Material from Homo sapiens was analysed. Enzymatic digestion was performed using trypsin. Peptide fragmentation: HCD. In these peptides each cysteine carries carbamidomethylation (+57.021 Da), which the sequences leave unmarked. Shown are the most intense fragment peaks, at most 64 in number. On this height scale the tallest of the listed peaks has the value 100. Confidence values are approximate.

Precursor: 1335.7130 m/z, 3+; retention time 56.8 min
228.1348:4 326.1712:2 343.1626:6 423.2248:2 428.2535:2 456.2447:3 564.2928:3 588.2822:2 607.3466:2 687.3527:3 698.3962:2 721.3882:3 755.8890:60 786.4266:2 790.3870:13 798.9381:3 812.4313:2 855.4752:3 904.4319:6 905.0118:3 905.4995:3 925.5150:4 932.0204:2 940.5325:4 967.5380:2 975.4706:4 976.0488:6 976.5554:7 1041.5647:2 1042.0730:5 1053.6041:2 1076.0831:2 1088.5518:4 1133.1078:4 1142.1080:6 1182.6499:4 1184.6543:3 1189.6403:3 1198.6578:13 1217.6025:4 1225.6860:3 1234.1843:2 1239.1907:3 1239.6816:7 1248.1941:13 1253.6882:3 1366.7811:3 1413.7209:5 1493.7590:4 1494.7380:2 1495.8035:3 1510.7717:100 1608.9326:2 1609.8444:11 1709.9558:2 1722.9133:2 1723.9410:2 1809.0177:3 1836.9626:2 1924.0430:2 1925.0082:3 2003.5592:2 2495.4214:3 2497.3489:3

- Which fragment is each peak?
  y4 564.2928
y6 790.3870
y7 904.4319
y8 975.4706
y9 1088.5518
y10 1217.6025
y12 1413.7209
y13 1510.7717
y13^2 755.8890
y14 1609.8444
y15 1722.9133
y16 1836.9626
b2 228.1348
b3 343.1626
b4 456.2447
b6 698.3962
b7 812.4313
b8 925.5150
b9 1053.6041
b10 1182.6499
b11 1253.6882
b12 1366.7811
b13 1495.8035
b14^2 798.9381
b15 1709.9558
b15^2 855.4752
b16 1809.0177
b16^2 905.0118
b17^2 940.5325
b18^2 976.0488
b19^2 1041.5647
b21^2 1142.1080
b22^2 1198.6578
b23^2 1248.1941
y13-17 1493.7590
b17-17^2 932.0204
b18-17^2 967.5380
b20-18^2 1076.0831
b21-18^2 1133.1078
b22-18^2 1189.6403
b23-18^2 1239.1907
b23-17^2 1239.6816
a4 428.2535
int(PVE) 326.1712
int(PPVE) 423.2248
int(PPVELA) 607.3466
b18^2 iso1 976.5554
b19^2 iso1 1042.0730

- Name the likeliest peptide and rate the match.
  VQDIKNNLKEAIETIVAAMSNLVPPVELANPENQFR (confidence 0.99)

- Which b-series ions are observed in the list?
  b2, b3, b4, b6, b7, b8, b9, b10, b11, b12, b13, b14, b15, b16, b17, b18, b19, b21, b22 and b23.

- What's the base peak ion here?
  The annotation at m/z 1510.7717 is y13, which stands for the last 13 residues (PPVELANPENQFR), charge 1+.

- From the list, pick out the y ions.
  y4, y6, y7, y8, y9, y10, y12, y13, y14, y15 and y16.

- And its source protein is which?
  Guanine nucleotide-binding protein G(s) subunit alpha isoforms short (GNAS, P63092), residues 92 to 127.